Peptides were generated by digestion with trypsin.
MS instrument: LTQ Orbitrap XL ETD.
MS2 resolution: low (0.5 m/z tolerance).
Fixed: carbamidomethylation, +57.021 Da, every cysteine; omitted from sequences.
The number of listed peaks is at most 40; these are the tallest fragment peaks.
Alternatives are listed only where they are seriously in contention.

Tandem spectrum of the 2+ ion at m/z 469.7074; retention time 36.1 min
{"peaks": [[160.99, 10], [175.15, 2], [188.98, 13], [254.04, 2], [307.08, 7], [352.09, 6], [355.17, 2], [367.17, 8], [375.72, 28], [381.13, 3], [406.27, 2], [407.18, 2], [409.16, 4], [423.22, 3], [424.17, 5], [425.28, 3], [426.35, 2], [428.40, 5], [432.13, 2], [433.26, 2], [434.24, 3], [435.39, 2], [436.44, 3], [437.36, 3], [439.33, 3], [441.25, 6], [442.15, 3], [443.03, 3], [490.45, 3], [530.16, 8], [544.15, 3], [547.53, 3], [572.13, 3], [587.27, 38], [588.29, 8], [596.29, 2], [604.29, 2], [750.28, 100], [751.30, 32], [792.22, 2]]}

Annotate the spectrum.
y3 +GYK 367.17 | y4 +Y 530.16 | y5 +G 587.27 | y6 +Y 750.28 | y6^2 375.72 | y7^2 +M 441.25 | b2 +GM 188.98 | b3 +Y 352.09 | b4 +G 409.16 | b5 +Y 572.13 | b7 +GY 792.22 | a2 160.99 | a4 381.13 | a5 544.15 | y5 M+1 588.29 | y6 M+1 751.30

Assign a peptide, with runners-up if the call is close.
GMYGYGYK (confidence 0.99)

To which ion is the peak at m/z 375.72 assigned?
The ion at m/z 375.72 is y6^2, corresponding to the last 6 residues (YGYGYK), charge 2+.

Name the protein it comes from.
Probable eukaryotic initiation factor 4A (TCDM_08391, V5ASE8), residues 37 to 44.

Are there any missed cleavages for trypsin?
None present.